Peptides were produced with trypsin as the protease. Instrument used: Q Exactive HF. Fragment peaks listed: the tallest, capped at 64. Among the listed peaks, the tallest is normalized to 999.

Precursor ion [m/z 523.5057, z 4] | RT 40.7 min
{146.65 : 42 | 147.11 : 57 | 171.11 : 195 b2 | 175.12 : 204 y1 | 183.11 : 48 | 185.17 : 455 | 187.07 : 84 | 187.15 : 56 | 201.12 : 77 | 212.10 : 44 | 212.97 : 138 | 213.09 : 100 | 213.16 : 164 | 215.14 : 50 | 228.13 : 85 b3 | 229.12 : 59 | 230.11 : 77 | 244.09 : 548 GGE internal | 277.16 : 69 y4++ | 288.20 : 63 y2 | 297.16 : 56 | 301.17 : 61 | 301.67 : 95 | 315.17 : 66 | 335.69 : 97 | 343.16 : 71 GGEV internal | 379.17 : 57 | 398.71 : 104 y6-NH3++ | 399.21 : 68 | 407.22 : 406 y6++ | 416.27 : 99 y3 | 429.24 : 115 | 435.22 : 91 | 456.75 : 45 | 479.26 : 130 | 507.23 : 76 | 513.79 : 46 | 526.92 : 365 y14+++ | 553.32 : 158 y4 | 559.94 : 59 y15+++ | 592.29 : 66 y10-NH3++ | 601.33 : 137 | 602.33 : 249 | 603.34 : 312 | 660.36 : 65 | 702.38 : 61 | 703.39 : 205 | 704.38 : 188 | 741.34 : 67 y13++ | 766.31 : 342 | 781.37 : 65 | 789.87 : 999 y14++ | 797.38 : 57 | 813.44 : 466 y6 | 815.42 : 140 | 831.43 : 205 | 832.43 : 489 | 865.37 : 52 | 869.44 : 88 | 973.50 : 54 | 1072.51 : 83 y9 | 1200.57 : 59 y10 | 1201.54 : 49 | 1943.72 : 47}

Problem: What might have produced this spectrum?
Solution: GLGGEVPGSHQGSDPYHQLR - 99%

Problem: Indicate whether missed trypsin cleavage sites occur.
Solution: Count: 0.

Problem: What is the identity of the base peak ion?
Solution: Peak at m/z 789.87, assigned y14++: the last 14 residues (PGSHQGSDPYHQLR), charge 2+.

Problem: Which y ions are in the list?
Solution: y1, y2, y3, y4, y6, y9, y10, y13, y14 and y15.

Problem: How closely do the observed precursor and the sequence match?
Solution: The calculated m/z equals 523.5055; accordingly, the error equals +0.3 ppm.